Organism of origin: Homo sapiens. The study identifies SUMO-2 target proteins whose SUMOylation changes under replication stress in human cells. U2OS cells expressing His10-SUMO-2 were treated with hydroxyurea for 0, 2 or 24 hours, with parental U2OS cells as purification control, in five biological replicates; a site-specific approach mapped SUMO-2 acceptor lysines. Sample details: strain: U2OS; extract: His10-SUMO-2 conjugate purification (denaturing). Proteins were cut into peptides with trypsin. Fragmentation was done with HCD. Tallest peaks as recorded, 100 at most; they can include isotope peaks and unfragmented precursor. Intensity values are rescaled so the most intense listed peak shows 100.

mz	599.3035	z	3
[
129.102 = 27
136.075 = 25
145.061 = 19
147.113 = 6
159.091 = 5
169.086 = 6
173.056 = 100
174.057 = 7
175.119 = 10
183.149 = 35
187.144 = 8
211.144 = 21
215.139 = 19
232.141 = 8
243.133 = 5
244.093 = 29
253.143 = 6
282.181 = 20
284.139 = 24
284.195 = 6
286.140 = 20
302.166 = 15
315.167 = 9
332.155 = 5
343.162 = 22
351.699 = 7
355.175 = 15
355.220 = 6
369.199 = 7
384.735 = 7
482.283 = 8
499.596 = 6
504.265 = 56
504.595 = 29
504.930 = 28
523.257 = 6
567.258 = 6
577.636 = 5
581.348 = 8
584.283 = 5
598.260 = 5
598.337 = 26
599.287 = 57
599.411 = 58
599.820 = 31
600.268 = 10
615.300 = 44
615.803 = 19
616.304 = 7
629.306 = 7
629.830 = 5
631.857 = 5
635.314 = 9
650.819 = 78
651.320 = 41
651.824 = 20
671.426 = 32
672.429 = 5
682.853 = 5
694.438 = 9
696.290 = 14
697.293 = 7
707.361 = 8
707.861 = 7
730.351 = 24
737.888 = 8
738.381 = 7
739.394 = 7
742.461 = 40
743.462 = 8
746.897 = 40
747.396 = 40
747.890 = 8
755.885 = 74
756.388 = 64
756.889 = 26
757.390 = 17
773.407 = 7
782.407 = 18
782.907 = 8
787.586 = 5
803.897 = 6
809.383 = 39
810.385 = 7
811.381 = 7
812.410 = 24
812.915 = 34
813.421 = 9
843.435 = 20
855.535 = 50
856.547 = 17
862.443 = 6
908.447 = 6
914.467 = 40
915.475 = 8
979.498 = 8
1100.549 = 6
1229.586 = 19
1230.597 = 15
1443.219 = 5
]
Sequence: [Carbamyl]-ELPIAPSHVIEMSSSR
Estimated confidence: 99%
Mass error: -2.6 ppm
Bond coverage: 11 of 15
Source protein: RNA-binding protein 33 (RBM33, Q96EV2)
Location: 710-725
Order not shown by the fragments: P6-S7, M12-S15
Ions assigned: a1 (145.061) | b1 (173.056) | b1 13C (174.057) | y1 (175.119) | int(PIA) (282.181) | b2 (286.140) | y3-NH3 (332.155) | y9^2 (523.257) | y5 (567.258) | y11^2 (615.300) | y11^2 13C (615.803) | y11^2 13C2 (616.304) | y12^2 (650.819) | y12^2 13C (651.320) | y12^2 13C2 (651.824) | y6 (696.290) | y6 13C (697.293) | y13^2 (707.361) | y13^2 13C (707.861) | y14^2 (755.885) | y14^2 13C (756.388) | y14^2 13C2 (756.889) | y14^2 13C3 (757.390) | y7 (809.383) | y7 13C (810.385) | y7 13C2 (811.381) | y8 (908.447) | y11 (1229.586) | y11 13C (1230.597)